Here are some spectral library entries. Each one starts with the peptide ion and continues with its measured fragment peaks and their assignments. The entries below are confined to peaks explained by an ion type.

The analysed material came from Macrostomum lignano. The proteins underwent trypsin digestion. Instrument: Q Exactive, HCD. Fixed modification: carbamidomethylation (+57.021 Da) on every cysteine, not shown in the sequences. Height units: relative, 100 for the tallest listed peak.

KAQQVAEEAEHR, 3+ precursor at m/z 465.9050
101.0716 18 imm(Q)
102.0556 100 imm(E)
110.0718 27 imm(H)
156.5929 16 y2 2+
173.0924 17 int AE-CO
175.1193 68 y1
200.1033 11 int AQ
200.1397 17 b2
201.0873 27 int AE
256.6324 12 y4 2+
278.1667 14 b5 2+
311.1715 17 b3-NH3
312.1482 25 y5-H2O 2+
312.1779 98 y2
328.1624 13 int AQQ
328.1972 15 b3
376.6703 26 y6-H2O 2+
423.2095 11 y3-H2O
439.2303 43 b4-NH3
441.2207 40 y3
456.2571 64 b4
512.2586 84 y4
538.2987 21 b5-NH3
555.3257 45 b5
609.3362 11 b6-NH3
623.2909 19 y5-H2O
626.3632 29 b6
641.3016 73 y5
752.3339 17 y6-H2O
755.4060 16 b7
770.3440 68 y6
841.3815 46 y7
Conf.: firm

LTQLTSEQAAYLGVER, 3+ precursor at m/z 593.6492
101.0713 34 imm(Q)
102.0553 14 imm(E)
136.0757 100 imm(Y)
175.1189 43 y1
187.1439 15 a2
197.1284 13 b2-H2O
201.1231 9 int VE-CO
215.1387 14 b2
229.1182 9 int VE
287.1346 9 y2-NH3
325.1868 16 b3-H2O
343.1973 13 b3
403.2302 8 y3
460.2510 87 y4
573.3350 47 y5
736.3974 50 y6
807.4346 32 y7
878.4722 21 y8
Conf.: firm